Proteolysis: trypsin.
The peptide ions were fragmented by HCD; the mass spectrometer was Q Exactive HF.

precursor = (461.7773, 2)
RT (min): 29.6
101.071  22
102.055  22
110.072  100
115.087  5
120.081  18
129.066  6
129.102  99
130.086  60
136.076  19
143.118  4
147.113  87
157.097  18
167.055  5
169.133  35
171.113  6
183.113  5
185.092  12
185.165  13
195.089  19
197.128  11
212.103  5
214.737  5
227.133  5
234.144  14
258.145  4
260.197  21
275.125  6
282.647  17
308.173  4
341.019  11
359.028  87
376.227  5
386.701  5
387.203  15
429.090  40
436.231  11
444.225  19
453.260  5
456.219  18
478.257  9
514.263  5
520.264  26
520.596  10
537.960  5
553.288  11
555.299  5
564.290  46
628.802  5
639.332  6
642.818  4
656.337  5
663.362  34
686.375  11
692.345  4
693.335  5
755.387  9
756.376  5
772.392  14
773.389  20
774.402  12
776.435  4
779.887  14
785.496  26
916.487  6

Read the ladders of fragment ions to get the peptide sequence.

With m/z 461.7773 and charge 2+, the precursor has a neutral mass of 921.540 Da.

y ions, from the C-terminus, starting at water plus a proton (19.018):
y1 147.113: +128.095 = K
y2 260.197: +113.084 = L/I
y 785.496: +525.299 = a gap of unknown composition
Whole peptide (MH+) minus the last y ion: 137.05 = H

From the N-terminus, the b series, with one proton (1.007) as its origin:
b2 195.089: +194.082 = a gap that may be G + H (this step gives no order)
b3 308.173: +113.084 = L/I
b4 436.231: +128.058 = Q
b5 564.290: +128.059 = Q
b6 663.362: +99.072 = V
b7 776.435: +113.073 = L/I
MH+ less water exceeds the last b ion by 128.10, corresponding to K

Between the cleavages of b 195.089 and y 785.496, by the precursor mass: 57.03 = G

Answer: the peptide is HGIQQVLK, with calculated mass 921.540 Da. The steps do not tell L from I, so the letters chosen there are not shown by the ladders.

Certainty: 99%
Peaks accounted for: 110.072 is Imm-H | 129.102 is y1-18 | 147.113 is y1 | 130.086 is y1-17 | 564.290 is b5 | 663.362 is b6 | 785.496 is y7 | 101.071 is Imm-Q | 260.197 is y2 | 195.089 is b2 | 282.647 is b5^2 | 436.231 is b4 | 453.260 is parent-17^2 | 776.435 is b7 | 308.173 is b3